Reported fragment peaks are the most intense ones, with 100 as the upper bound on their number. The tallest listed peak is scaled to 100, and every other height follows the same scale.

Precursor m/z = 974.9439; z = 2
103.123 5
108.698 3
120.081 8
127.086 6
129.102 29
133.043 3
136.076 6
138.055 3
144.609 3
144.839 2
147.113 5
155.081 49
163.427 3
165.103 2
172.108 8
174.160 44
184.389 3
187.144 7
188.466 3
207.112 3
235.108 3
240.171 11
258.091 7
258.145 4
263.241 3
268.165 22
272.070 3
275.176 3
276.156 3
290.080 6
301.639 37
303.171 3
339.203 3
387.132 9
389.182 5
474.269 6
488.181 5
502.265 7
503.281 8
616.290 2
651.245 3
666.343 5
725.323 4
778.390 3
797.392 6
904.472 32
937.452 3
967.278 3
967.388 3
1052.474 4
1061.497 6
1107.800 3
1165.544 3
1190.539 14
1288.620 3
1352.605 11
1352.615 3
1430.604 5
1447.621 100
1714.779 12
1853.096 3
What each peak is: 147.11 y1, 276.16 y2, 503.28 y4, 666.34 y5, 797.39 y6, 1061.50 y8, 1190.54 y9, 1447.62 y11, 1714.78 y14, 235.11 b2, 389.18 b4, 502.27 b5, 129.10 y1-H2O, 258.15 y2-H2O, 1430.60 y11-NH3, 207.11 a2, 474.27 a5, 268.17 int(PGL), 339.20 int(APGL), 387.13 int(PC(+57.02)E), 488.18 int(PC(+57.02)ET), 651.25 int(PC(+57.02)ETY), 133.04 imm(C(cam)), 136.08 imm(Y)
Hits:
#1 YAPGLPC(+57.02)ETYMYLNEK (0.99)
Modifications: carbamidomethylation on C7 | Elemental formula: C88H129N19O27S2 | Precursor error: -0.7 ppm | Cleavages seen: 10 of 15 | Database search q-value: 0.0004 | Protein: Leucine-rich repeat-containing protein 17 (lrrc17.L, A0A974HSY3) | Residues: 43-58 | Protein's organism: Xenopus laevis | Measured neutral mass: 1947.873 Da

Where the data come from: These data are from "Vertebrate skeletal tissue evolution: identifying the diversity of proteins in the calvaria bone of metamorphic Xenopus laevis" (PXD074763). Sampled organism(s): Xenopus laevis. The sample: material: calvaria bone (frontoparietal); time: stage NF60 (metamorphic tadpole). Enzymatic digestion was performed using trypsin. Spectra from Q Exactive HF-X. Where isotope peaks gave a fragment's charge, it was converted to its singly charged m/z.